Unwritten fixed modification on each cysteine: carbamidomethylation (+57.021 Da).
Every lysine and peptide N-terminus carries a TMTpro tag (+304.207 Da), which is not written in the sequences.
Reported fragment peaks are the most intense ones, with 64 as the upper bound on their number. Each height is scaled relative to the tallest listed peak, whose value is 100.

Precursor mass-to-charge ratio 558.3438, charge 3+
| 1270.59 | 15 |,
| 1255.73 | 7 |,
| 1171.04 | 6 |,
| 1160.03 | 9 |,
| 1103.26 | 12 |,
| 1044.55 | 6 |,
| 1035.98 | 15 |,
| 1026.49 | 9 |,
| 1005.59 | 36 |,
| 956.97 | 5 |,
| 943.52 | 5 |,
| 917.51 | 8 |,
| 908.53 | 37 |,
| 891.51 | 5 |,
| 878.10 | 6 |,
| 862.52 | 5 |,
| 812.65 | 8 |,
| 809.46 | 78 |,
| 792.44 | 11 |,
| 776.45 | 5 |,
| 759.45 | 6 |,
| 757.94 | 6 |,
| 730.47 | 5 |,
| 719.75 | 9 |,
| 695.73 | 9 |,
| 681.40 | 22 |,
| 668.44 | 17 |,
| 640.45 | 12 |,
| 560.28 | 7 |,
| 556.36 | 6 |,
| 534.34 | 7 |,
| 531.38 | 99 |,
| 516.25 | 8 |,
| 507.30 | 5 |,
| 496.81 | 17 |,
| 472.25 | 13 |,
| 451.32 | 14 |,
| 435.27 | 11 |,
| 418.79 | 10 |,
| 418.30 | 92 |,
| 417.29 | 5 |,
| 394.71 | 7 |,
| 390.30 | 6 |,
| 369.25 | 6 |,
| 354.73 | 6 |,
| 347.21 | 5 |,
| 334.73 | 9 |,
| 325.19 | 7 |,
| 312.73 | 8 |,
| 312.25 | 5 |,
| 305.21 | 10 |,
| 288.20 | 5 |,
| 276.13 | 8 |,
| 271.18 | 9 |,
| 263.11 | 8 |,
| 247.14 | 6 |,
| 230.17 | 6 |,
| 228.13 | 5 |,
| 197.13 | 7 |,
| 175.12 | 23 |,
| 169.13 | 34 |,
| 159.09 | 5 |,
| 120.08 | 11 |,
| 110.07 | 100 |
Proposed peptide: LIHPVQFVFLR
Estimated probability: 0.99
Alternatives: n/a
Mods: only the fixed ones
Molecular formula: C76[13C]7H130N18[15N]2O16
Calculated mass: 1672.0149 Da
Share of listed intensity explained: 73%
Bonds covered: 10 of 10
Source protein: GDP-Man:Man(3)GlcNAc(2)-PP-Dol alpha-1,2-mannosyltransferase (ALG11, Q2TAA5)
Observed mass: 1672.010 Da
Fragment ions:
110.07	imm H
120.08	imm F
169.13	internal PV-CO
175.12	y1
197.13	internal PV
228.13	internal VQ
247.14	internal FV
271.18	y2-NH3
276.13	internal QF
288.20	y2
305.21	tag ion
325.19	internal PVQ
334.73	b3²⁺
390.30	a1
418.30	b1
435.27	y3
472.25	internal PVQF
496.81	b6²⁺
531.38	b2
534.34	y4
640.45	a3
668.44	b3
681.40	y5
792.44	y6-NH3
809.46	y6
891.51	y7-NH3
908.53	y7
1005.59	y8
1255.73	y10

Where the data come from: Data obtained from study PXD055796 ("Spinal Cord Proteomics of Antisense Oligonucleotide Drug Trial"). Source species: Homo sapiens. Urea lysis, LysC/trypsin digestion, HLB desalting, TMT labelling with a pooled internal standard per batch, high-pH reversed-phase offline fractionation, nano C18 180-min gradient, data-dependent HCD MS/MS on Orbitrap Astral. Experimental condition: run type: fraction series; material: spinal cord tissue; extract: high-pH reversed-phase peptide fraction; fraction: 57. Proteins were proteolysed with trypsin. Instrument and fragmentation method: Orbitrap Astral, HCD.